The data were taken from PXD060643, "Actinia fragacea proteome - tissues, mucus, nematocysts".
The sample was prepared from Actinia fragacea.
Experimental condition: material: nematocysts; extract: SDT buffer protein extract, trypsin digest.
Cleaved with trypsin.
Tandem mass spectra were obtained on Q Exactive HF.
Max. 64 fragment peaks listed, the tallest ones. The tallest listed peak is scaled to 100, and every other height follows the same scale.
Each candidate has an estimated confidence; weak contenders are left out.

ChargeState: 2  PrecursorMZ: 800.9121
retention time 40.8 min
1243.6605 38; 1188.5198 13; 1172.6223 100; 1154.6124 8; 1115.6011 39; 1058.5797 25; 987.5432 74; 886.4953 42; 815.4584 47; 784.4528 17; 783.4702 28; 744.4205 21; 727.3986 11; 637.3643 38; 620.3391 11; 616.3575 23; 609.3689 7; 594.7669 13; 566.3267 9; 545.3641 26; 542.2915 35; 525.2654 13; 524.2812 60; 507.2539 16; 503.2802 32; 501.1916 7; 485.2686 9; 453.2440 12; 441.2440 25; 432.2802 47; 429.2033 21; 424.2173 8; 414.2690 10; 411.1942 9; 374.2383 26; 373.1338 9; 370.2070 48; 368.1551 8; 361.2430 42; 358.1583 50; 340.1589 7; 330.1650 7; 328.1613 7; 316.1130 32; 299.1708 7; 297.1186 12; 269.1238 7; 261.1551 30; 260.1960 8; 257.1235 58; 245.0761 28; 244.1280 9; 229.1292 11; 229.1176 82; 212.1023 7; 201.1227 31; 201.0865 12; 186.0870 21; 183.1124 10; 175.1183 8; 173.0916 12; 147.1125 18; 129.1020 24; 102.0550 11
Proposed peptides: {"LDEAGGATAAQLELNK": 0.99}
Elemental formula: C67H113N19O26
Monoisotopic mass: 1599.8104 Da
Share of listed intensity explained: 59%
Backbone bonds with an ion: 13 of 15
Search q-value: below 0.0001
Order not fixed by the main ion series: L1-D2, Q11-L12
Fragment annotation:
1243.6605 38 y13+; 1188.5198 13 ?; 1172.6223 100 y12+; 1154.6124 8 y12-H2O+; 1115.6011 39 y11+; 1058.5797 25 y10+; 987.5432 74 y9+; 886.4953 42 y8+; 815.4584 47 y7+; 784.4528 17 ?; 783.4702 28 ?; 744.4205 21 y6+; 727.3986 11 y6-NH3+; 637.3643 38 ?; 620.3391 11 ?; 616.3575 23 ?; 609.3689 7 ?; 594.7669 13 ?; 566.3267 9 ?; 545.3641 26 ?; 542.2915 35 ?; 525.2654 13 ?; 524.2812 60 ?; 507.2539 16 ?; 503.2802 32 y4+; 501.1916 7 ?; 485.2686 9 y4-H2O+; 453.2440 12 ?; 441.2440 25 ?; 432.2802 47 ?; 429.2033 21 ?; 424.2173 8 ?; 414.2690 10 ?; 411.1942 9 ?; 374.2383 26 y3+; 373.1338 9 internal DEAG; 370.2070 48 ?; 368.1551 8 ?; 361.2430 42 ?; 358.1583 50 b3+; 340.1589 7 ?; 330.1650 7 a3+; 328.1613 7 ?; 316.1130 32 internal DEA; 299.1708 7 ?; 297.1186 12 ?; 269.1238 7 ?; 261.1551 30 y2+; 260.1960 8 ?; 257.1235 58 internal AGGA; 245.0761 28 internal DE; 244.1280 9 y2-NH3+; 229.1292 11 ?; 229.1176 82 b2+; 212.1023 7 ?; 201.1227 31 a2+; 201.0865 12 internal EA; 186.0870 21 internal AGG; 183.1124 10 ?; 175.1183 8 ?; 173.0916 12 internal AT; 147.1125 18 y1+; 129.1020 24 y1-H2O+; 102.0550 11 immonium E